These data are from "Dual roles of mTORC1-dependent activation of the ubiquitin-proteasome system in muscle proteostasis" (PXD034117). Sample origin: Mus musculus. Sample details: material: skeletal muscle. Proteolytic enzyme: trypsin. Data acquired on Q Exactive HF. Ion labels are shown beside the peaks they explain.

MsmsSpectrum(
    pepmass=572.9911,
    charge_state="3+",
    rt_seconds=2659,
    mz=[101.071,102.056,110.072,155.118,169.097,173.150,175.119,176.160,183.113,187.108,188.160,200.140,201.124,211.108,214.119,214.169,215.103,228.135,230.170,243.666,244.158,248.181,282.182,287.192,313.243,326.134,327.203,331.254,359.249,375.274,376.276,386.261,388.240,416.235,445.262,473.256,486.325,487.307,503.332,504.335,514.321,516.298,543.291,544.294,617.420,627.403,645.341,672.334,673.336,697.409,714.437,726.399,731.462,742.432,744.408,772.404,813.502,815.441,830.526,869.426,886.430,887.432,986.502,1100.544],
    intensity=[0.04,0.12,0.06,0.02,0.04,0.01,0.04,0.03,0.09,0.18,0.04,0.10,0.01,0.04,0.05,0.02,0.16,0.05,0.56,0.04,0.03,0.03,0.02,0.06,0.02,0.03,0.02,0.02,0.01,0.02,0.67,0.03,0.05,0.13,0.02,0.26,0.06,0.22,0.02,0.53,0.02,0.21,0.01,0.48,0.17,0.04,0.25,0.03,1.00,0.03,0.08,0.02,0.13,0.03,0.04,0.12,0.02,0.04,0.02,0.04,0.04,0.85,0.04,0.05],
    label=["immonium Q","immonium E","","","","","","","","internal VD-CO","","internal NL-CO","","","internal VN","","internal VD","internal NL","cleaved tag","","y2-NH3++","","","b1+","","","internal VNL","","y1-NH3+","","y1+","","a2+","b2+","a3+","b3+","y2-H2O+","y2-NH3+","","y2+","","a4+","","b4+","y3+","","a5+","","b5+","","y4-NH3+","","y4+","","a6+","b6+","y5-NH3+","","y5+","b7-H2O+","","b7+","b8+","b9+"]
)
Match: (+229.16)-GEGAEVDVNLQK(+229.16) (prob. 0.99)
Modifications: a TMT 6/10/11-plex tag on the N-terminus and a TMT 6/10/11-plex tag on K12 | Theoretical neutral mass: 1715.9460 Da | Precursor mass error: +3.2 ppm | Explained intensity: 88% | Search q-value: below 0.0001 | From protein: AHNAK nucleoprotein (Ahnak, E9Q616) | Location: 1644-1655 | Taxon: Mus musculus | Observed mass: 1715.951 Da | Order not shown by the fragments: none